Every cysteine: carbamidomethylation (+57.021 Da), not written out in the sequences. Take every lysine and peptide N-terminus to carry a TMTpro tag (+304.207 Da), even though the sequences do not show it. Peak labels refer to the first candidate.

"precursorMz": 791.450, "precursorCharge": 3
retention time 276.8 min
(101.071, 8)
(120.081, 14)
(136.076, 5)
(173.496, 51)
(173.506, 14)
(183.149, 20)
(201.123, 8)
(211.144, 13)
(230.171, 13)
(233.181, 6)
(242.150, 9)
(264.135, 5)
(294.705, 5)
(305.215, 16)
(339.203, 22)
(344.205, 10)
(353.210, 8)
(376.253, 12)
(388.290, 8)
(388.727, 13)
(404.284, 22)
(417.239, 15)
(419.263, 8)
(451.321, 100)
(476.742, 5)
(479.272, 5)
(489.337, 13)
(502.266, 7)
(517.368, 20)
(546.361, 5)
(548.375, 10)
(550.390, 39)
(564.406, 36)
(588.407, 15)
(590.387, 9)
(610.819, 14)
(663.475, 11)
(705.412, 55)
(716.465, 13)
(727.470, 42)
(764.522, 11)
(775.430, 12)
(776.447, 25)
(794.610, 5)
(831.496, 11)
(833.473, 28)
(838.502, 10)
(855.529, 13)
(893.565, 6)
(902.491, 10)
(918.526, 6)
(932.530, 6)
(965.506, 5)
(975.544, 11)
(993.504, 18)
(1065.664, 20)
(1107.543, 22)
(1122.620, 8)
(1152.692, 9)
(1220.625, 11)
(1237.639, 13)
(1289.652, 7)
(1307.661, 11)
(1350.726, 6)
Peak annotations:
mz,ion
451.32,y1
564.41,y2
727.47,y3
855.53,y4
1065.66,y6
1152.69,y7
376.25,b1
489.34,b2
590.39,b3
705.41,b4
776.45,b5
833.47,b6
993.50,b7
1107.54,b8
1220.63,b9
1307.66,b10
838.50,y4-NH3
1289.65,b10-H2O
965.51,a7
183.15,PL-CO internal
201.12,LS internal
211.14,PL internal
242.15,LQ internal
339.20,PLQ internal
502.27,PLQY internal
101.07,immonium Q
136.08,immonium Y
305.22,intact tag
Ranking:
1. ALTDAGCNLSPLQYIK	good
Mods: only the fixed ones
Elemental formula: C93[13C]14H176N22[15N]4O31S
Calculated monoisotopic mass: 2371.3067 Da
Matched intensity: 56%
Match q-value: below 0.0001
Neutral mass: 2371.328 Da
Order not fixed by the main ion series: P11-L12

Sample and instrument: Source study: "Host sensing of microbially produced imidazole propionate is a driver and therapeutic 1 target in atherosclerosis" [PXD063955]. Sample origin: Mus musculus. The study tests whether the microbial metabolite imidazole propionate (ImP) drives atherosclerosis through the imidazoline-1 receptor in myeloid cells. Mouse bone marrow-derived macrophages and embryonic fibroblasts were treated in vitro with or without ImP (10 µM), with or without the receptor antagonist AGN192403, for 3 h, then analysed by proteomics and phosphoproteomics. The proteins were cleaved with trypsin. Spectra were recorded on Orbitrap Fusion using HCD fragmentation.